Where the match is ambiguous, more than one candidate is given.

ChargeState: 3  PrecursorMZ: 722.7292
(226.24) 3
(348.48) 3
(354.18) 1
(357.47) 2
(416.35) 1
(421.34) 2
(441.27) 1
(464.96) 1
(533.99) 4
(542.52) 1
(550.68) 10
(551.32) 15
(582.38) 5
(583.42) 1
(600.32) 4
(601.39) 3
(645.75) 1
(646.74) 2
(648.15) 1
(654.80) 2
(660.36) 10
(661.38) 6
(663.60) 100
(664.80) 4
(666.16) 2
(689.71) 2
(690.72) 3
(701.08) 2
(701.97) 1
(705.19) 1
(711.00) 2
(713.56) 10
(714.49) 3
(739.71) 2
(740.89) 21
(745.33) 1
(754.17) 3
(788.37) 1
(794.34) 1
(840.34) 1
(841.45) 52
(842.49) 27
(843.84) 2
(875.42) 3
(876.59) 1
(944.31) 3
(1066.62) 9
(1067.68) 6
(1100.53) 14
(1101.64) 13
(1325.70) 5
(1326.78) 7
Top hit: (tmt)-VSPSIQPQPQSQPTSLSR
Match probability: 0.90
Could also be: none
PTMs: a TMT 6/10/11-plex tag on the N-terminus
Theoretical neutral mass: 2165.1643 Da
Error: +0.7 ppm
Bond coverage: 6 of 17
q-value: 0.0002
Protein: Tensin-1 (Tns1, E9Q0S6)
Protein positions: 153-170
Taxon: Mus musculus
Neutral mass: 2165.166 Da
Order taken from the database: V1-S4, P7-Q8, P9-Q10, S11-Q12, P13-R18
Marked peaks:
(226.24) 3 none
(348.48) 3 none
(354.18) 1 none
(357.47) 2 none
(416.35) 1 none
(421.34) 2 none
(441.27) 1 none
(464.96) 1 none
(533.99) 4 b8^2
(542.52) 1 none
(550.68) 10 y10^2
(551.32) 15 none
(582.38) 5 none
(583.42) 1 none
(600.32) 4 b4
(601.39) 3 none
(645.75) 1 none
(646.74) 2 none
(648.15) 1 none
(654.80) 2 none
(660.36) 10 y6
(661.38) 6 none
(663.60) 100 y12^2
(664.80) 4 none
(666.16) 2 none
(689.71) 2 none
(690.72) 3 none
(701.08) 2 none
(701.97) 1 none
(705.19) 1 none
(711.00) 2 none
(713.56) 10 b5
(714.49) 3 b5 isotope
(739.71) 2 none
(740.89) 21 none
(745.33) 1 none
(754.17) 3 b12^2
(788.37) 1 none
(794.34) 1 none
(840.34) 1 none
(841.45) 52 b6
(842.49) 27 b6 isotope
(843.84) 2 none
(875.42) 3 y8
(876.59) 1 y8 isotope
(944.31) 3 none
(1066.62) 9 b8
(1067.68) 6 b8 isotope
(1100.53) 14 y10
(1101.64) 13 none
(1325.70) 5 y12
(1326.78) 7 none

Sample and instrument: The sample under study is from Mus musculus. Conditions of this sample: material: liver; strain: Collaborative Cross inbred strains (mixed); mixed: 10 Collaborative Cross mice of both sexes plus pooled reference channel. Peptides were generated by digestion with trypsin. The fragmentation method was CID, and the measurements were made on Orbitrap Fusion Lumos. MS2 resolution: low (0.5 m/z tolerance).